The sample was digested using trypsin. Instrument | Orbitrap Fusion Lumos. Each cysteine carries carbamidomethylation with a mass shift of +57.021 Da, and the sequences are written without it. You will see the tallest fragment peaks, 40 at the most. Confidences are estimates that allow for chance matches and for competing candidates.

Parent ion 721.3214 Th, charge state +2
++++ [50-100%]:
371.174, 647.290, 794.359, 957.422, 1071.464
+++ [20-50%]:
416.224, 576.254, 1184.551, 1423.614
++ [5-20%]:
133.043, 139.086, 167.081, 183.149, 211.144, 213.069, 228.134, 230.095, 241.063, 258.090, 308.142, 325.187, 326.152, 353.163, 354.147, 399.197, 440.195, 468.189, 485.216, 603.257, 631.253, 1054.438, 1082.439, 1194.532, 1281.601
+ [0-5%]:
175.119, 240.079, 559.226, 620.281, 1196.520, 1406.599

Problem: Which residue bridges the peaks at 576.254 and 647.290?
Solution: Gap: 71.036 | Match: alanine (A) | Residue mass: 71.037

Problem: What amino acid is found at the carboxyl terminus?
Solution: It is arginine (R).

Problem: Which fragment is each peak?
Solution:
175.119	y1
416.224	y4
576.254	y5
647.290	y6
794.359	y7
957.422	y8
1071.464	y9
1184.551	y10
1281.601	y11
258.090	b2
371.174	b3
485.216	b4
399.197	y4-NH3
559.226	y5-NH3
1054.438	y9-NH3
240.079	b2-H2O
353.163	b3-H2O
468.189	b4-NH3
631.253	b5-NH3
133.043	a1
230.095	a2
183.149	internal PL-CO
211.144	internal PL
228.134	internal LN
325.187	internal PLN

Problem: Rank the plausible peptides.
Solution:
  CPLNYFACPSGR [99%]

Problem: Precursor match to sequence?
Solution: Theoretical m/z 721.3212; mass error +0.3 ppm.

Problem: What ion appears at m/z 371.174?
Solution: The peak at m/z 371.174 is the ion b3, which here means the first 3 residues (CPL), charge 1+.

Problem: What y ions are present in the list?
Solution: y1, y4, y5, y6, y7, y8, y9, y10 and y11.